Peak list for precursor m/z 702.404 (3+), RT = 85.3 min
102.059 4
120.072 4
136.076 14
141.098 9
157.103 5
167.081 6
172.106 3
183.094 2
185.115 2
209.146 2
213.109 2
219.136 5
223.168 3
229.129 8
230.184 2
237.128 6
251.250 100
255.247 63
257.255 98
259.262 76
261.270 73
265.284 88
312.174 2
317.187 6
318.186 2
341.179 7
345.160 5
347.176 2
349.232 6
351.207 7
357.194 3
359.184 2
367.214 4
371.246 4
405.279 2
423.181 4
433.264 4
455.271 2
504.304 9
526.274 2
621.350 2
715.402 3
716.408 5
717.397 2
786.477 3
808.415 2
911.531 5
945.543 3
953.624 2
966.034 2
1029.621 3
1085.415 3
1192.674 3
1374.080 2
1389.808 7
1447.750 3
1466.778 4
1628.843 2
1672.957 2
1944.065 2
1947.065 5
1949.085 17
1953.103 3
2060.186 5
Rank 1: (tmtpro)-GAAPNVVYTYTGK(tmtpro)R, 90%
Modified residues: a TMTpro tag on the N-terminus and a TMTpro tag on K13; Molecular formula: C83[13C]14H155N21[15N]4O26; Matched intensity: 6%; Neutral mass: 2104.190 Da; Residues the ladder does not order: G1-A2, P4-N5, T9-K13
Labelled peaks: immonium Y at 136.076, b(3) at 504.304, y(5)-NH3 at 911.531, y(6) at 1029.621, b(5) at 715.402, y(7) at 1192.674, a(2) at 405.279, b(13)²⁺ at 966.034, y(12) at 1672.957

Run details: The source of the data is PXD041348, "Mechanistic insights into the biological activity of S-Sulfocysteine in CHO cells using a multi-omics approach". In terms of species, the sample is from Cricetulus griseus. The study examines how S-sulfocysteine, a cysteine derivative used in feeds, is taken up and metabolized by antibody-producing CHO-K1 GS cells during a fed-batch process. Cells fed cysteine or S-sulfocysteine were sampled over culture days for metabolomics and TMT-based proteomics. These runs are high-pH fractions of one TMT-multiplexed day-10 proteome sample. Conditions of this sample: run type: fraction series; strain: CHO-K1 GS; material: cells; extract: tryptic peptides, high pH reversed-phase fraction; fraction: fraction 4. The enzyme used for digestion was trypsin. The instrument in this experiment was timsTOF Pro.